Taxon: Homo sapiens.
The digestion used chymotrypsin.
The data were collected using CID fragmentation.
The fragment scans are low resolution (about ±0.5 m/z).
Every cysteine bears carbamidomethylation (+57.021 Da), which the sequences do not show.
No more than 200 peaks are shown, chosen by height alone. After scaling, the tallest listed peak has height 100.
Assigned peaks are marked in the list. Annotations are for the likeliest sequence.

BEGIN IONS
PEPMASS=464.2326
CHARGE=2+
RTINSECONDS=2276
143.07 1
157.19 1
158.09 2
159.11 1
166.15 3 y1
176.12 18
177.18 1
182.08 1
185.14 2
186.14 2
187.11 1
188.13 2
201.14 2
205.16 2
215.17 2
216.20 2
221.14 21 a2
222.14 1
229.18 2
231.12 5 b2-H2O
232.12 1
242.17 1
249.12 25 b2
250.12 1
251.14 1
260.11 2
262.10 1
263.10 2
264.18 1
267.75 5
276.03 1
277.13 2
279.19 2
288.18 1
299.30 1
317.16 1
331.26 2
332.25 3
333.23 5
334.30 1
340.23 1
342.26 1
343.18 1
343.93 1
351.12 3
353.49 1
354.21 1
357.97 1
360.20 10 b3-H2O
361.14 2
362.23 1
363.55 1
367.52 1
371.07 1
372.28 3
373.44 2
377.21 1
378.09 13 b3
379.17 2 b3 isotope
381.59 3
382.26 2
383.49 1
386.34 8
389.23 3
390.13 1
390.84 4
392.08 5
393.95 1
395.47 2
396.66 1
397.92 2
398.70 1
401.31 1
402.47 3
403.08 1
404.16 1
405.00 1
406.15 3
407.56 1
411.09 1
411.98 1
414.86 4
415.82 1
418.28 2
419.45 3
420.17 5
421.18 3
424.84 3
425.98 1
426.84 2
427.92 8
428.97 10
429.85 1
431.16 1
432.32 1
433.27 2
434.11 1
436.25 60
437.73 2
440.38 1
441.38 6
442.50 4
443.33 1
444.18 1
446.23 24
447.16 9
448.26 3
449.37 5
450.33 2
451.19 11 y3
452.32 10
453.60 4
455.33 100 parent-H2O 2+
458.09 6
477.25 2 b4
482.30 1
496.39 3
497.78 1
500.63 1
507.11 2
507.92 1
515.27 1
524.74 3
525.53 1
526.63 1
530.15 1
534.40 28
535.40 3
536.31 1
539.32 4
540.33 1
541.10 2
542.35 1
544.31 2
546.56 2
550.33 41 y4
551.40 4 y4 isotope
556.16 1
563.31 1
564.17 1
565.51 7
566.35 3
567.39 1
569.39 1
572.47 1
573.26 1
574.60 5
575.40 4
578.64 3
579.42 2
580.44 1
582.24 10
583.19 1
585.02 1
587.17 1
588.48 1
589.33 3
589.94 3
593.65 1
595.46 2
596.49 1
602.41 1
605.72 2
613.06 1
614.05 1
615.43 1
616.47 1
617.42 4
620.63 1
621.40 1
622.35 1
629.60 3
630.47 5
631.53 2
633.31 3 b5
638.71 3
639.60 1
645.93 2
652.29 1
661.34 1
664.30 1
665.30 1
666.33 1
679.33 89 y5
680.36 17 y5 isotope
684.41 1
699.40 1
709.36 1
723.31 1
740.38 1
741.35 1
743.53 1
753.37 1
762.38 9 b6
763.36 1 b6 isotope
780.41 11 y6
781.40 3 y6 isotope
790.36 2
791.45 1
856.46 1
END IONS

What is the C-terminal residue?
F, phenylalanine.

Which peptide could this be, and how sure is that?
FTEVREF, probability 0.99